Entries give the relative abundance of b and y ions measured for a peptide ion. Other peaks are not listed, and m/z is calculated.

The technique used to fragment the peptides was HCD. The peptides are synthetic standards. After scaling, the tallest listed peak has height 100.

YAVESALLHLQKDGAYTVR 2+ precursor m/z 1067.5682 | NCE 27
175.119	26	y1
621.288	15	b6
666.357	70	y6
700.886	12	y12++
734.372	21	b7
757.428	11	y13++
781.384	24	y7
836.462	27	y15++
847.456	13	b8
900.984	15	y16++
909.479	27	y8
950.518	24	y17++
984.515	37	b9
986.037	13	y18++
1037.537	53	y9
1097.599	24	b10
1150.621	57	y10
1225.658	13	b11
1287.680	100	y11
1400.765	49	y12
1468.779	26	b13
1513.849	14	y13

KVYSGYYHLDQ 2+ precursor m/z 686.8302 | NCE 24
147.076	27	y1
228.171	23	b2
262.103	28	y2
375.187	13	y3
391.234	10	b3
478.266	4	b4
499.740	31	b8++
512.246	20	y4
535.287	2	b5
556.282	29	b9++
573.249	3	y9++
613.796	100	b10++
675.310	11	y5
698.351	9	b6
838.373	4	y6
861.414	14	b7
895.394	14	y7
982.427	21	y8
998.473	17	b8
1111.557	15	b9
1145.490	59	y9
1226.584	10	b10
1244.558	22	y10

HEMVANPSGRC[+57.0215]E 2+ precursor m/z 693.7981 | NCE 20
267.109	100	b2
308.091	7	y2
398.149	36	b3
497.218	61	b4
521.214	4	y4
540.256	8	b10++
568.255	31	b5
608.246	4	y5
620.271	14	b11++
625.269	15	y11++
682.298	79	b6
705.298	90	y6
819.341	36	y7
866.383	4	b8
890.378	68	y8
989.447	34	y9
1120.487	98	y10
1249.530	30	y11

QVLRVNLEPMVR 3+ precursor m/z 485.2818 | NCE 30
175.119	14	y1
228.134	4	b2
249.163	1	b4++
251.644	17	y4++
274.187	4	y2
355.719	1	b6++
405.228	9	y3
502.281	100	y4
557.313	6	y9++
613.856	50	y10++
631.323	14	y5
663.390	12	y11++
710.431	7	b6
744.407	3	y6
823.515	6	b7
858.450	3	y7
952.557	1	b8

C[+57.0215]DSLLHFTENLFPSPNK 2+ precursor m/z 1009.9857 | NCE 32
147.113	6	y1
261.156	7	y2
276.065	11	b2
358.208	88	y3
363.097	25	b3
445.241	18	y4
476.181	20	b4
542.293	100	y5
589.265	9	b5
609.266	2	b10++
689.362	28	y6
715.857	17	y12++
726.324	35	b6
772.399	6	y13++
802.446	6	y7
872.457	13	y15++
873.392	19	b7
916.489	6	y8
974.440	8	b8
1045.531	7	y9
1103.483	8	b9
1146.579	26	y10
1217.526	10	b10
1293.647	30	y11
1330.610	19	b11
1430.706	29	y12
1477.678	22	b12
1543.790	6	y13

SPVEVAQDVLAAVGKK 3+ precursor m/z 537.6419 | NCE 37
147.113	11	y1
185.092	23	b2
216.152	1	y4++
251.671	2	y5++
275.208	12	y2
284.160	15	b3
287.190	3	y6++
332.229	44	y3
343.732	5	y7++
393.266	1	y8++
413.203	42	b4
431.298	34	y4
450.779	1	y9++
502.335	52	y5
512.271	50	b5
514.809	1	y10++
550.327	5	y11++
573.372	100	y6
583.309	33	b6
599.861	3	y12++
664.383	3	y13++
686.456	82	y7
711.367	12	b7
713.917	1	y14++
785.524	13	y8
826.394	51	b8
900.551	20	y9
925.463	11	b9
1028.610	6	y10
1038.547	1	b10
1099.647	8	y11
1198.715	2	y12

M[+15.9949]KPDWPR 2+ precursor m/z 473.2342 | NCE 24
175.119	2	y1
272.172	3	y2
276.138	28	b2
335.669	3	y5++
399.716	2	y6++
458.251	21	y3
488.217	11	b4
573.278	2	y4
670.331	100	y5
674.297	1	b5
798.426	2	y6